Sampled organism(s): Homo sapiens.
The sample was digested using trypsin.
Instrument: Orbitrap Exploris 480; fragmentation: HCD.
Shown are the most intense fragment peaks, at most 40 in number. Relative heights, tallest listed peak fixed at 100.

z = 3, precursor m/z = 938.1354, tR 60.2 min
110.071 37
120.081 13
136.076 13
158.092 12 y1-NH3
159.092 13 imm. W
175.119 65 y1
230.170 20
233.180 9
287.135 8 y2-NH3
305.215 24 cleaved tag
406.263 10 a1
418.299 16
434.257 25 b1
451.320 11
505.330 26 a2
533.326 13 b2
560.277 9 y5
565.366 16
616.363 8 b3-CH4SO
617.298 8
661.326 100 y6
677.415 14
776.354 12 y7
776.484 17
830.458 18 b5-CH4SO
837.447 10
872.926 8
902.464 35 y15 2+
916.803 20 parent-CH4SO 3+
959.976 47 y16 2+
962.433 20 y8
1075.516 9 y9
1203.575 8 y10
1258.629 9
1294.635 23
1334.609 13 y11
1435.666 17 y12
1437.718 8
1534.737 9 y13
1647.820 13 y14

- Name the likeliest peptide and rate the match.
  [+304.2071]-EVM[+15.9949]VDDRLVTMQIWDTAGQER
Chance of being right: 99%
Not ruled out: n/a

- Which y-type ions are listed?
  y1, y5, y6, y7, y8, y9, y10, y11, y12, y13, y14, y15 and y16.

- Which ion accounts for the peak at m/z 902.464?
  The peak at m/z 902.464 comes from y15 2+, that is, the last 15 residues (RLVTMQIWDTAGQER), charge 2+.

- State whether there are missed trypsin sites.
  1, on the C-terminal side of R7.